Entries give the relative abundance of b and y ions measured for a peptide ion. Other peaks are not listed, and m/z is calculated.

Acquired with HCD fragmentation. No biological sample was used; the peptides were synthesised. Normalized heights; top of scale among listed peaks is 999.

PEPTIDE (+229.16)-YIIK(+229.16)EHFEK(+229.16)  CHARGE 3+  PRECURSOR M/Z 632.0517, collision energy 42
376.276 999 y1
393.234 619 b1
488.833 90 b4++
505.318 340 y2
506.318 490 b2
553.355 180 b5++
619.402 290 b3
621.884 160 b6++
638.377 150 y6++
652.387 480 y3
694.919 150 y7++
695.418 90 b7++
759.940 90 b8++
789.446 450 y4
918.488 160 y5

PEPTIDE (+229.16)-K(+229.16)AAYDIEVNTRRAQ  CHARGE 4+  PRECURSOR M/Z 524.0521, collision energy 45
147.076 100 y1
294.218 30 b1++
316.185 20 y5++
329.736 50 b2++
365.255 130 b3++
374.215 50 y3
422.741 140 y7++
446.786 80 b4++
504.300 999 b5++
543.804 150 y9++
560.842 90 b6++
601.318 20 y10++
625.363 90 b7++
631.363 20 y5
718.368 20 y12++
753.887 20 y13++
1007.593 20 b5
1086.601 10 y9

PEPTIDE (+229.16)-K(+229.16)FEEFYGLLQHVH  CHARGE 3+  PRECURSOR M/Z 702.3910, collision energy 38
156.077 899 y1
255.145 190 y2
294.218 30 b1++
367.752 20 b2++
392.204 50 y3
432.273 70 b3++
496.794 170 b4++
570.329 190 b5++
587.428 60 b1
651.860 180 b6++
680.371 999 b7++
734.497 10 b2
736.913 719 b8++
746.431 20 y6
793.455 260 b9++
803.452 10 y7
857.484 120 b10++
863.539 20 b3
992.582 30 b4
1139.650 30 b5
1302.714 20 b6
1359.735 40 b7
1472.819 30 b8
1585.903 20 b9

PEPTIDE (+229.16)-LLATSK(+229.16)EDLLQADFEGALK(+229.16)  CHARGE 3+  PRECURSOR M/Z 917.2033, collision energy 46
343.254 999 b1
376.276 639 y1
456.338 500 b2
489.360 260 y2
527.375 280 b3
536.860 30 b6++
560.397 80 y3
601.381 50 b7++
617.418 290 y4
628.423 140 b4
658.895 699 b8++
715.455 160 b5
746.461 90 y5
771.979 40 b10++
836.008 30 b11++
893.529 100 y6
929.040 30 b13++
1008.556 30 y7
1079.593 30 y8
1316.783 60 b8

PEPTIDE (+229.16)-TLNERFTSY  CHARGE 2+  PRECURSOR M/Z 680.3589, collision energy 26
182.081 220 y1
269.113 440 y2
331.218 360 b1
370.161 120 y3
422.248 789 b5++
444.302 340 b2
495.782 280 b6++
546.306 589 b7++
558.345 330 b3
589.822 989 b8++
673.330 999 y5
687.387 969 b4
802.373 150 y6
916.416 350 y7
1029.500 789 y8

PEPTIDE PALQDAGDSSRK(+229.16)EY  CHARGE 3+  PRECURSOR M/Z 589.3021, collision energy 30
169.097 529 b2
182.081 120 y1
282.181 180 b3
410.240 70 b4
499.777 350 y6++
525.267 50 b5
557.291 30 y7++
585.801 170 y8++
621.320 480 y9++
678.833 639 y10++
742.863 839 y11++
768.352 50 b8
799.405 999 y12++
834.923 759 y13++

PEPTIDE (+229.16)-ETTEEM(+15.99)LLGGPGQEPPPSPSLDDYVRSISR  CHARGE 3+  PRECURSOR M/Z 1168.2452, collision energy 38
175.119 270 y1
262.151 40 y2
309.688 40 y5++
359.213 210 b1
375.235 30 y3
440.754 699 y7++
460.260 110 b2
462.267 140 y4
498.267 509 y8++
555.781 40 y9++
561.308 130 b3
690.351 230 b4
704.365 140 y12++
796.407 180 y14++
819.393 310 b5
844.934 410 y15++
880.500 180 y7
893.460 999 y16++
966.429 150 b6
995.527 190 y8
1079.513 140 b7
1099.048 50 y20++
1156.069 50 y22++
1192.597 110 b8
1249.618 70 b9
1306.640 50 b10

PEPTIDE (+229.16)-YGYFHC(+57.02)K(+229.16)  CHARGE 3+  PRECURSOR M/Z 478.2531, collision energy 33
268.657 20 y2++
337.186 380 y3++
376.276 330 y1
393.234 30 b1
410.720 40 y4++
449.226 120 b5++
450.255 130 b2
520.763 40 y6++
529.242 30 b6++
536.306 999 y2
613.318 509 b3
673.365 170 y3
760.387 569 b4
820.434 20 y4
897.446 30 b5

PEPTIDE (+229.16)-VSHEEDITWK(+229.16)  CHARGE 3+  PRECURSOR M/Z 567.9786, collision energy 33
277.168 100 b3++
281.681 10 y2++
329.239 50 b1
332.205 10 y3++
341.690 160 b4++
376.276 240 y1
406.211 180 b5++
416.271 40 b2
463.724 999 b6++
520.267 70 b7++
553.330 110 b3
562.355 310 y2
570.790 50 b8++
663.403 330 y3
682.372 30 b4
776.487 50 y4
811.415 10 b5
891.514 50 y5
926.442 70 b6
1020.556 20 y6
1039.526 10 b7

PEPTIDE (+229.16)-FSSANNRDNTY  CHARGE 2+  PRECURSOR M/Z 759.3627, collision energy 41
182.081 220 y1
283.129 150 y2
377.239 629 b1
464.271 589 b2
503.767 170 b7++
551.303 899 b3
561.281 380 b8++
622.340 869 b4
668.300 180 y5
668.826 90 b10++
736.383 999 b5
782.343 180 y6
850.426 529 b6
896.386 150 y7
967.423 300 y8
1054.455 240 y9
1141.487 519 y10

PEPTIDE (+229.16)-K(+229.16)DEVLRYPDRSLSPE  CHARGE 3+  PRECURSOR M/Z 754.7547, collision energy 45
148.060 50 y1
245.113 999 y2
294.218 30 b1++
332.145 110 y3
351.731 400 b2++
416.252 370 b3++
465.787 150 b4++
522.329 110 b5++
532.261 30 y5
587.428 60 b1
600.379 90 b6++
610.307 10 y10++
688.362 250 y6
702.455 220 b2
716.383 50 y12++
780.904 50 y13++
787.951 110 b9++
831.498 70 b3
866.001 30 b10++
900.442 110 y8
930.566 40 b4
1043.650 30 b5
1063.505 70 y9